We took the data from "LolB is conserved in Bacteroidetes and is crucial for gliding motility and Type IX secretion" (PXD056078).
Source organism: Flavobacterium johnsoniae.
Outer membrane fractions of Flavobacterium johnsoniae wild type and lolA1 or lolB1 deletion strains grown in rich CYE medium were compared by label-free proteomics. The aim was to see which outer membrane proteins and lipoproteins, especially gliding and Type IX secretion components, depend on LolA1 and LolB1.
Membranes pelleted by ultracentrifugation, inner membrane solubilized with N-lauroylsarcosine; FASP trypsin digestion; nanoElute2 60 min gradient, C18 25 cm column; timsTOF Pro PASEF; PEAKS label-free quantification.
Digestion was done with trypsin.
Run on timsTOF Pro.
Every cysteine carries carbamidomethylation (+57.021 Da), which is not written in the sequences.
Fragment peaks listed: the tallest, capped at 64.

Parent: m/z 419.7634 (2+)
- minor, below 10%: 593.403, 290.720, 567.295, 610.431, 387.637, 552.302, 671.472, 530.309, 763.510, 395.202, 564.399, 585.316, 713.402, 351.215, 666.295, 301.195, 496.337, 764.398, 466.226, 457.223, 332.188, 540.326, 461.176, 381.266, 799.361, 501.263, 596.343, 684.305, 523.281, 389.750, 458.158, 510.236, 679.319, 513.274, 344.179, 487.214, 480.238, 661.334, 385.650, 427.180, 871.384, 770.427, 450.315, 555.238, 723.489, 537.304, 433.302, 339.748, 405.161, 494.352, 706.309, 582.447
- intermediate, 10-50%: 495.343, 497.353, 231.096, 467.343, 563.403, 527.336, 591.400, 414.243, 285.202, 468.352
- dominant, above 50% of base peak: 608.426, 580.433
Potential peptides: {"KRPLLPD": "moderate, 65%"}
Peak identities:
608.426	b5
495.343	b4
231.096	y2
467.343	a4
591.400	b5-NH3
285.202	b2
344.179	y3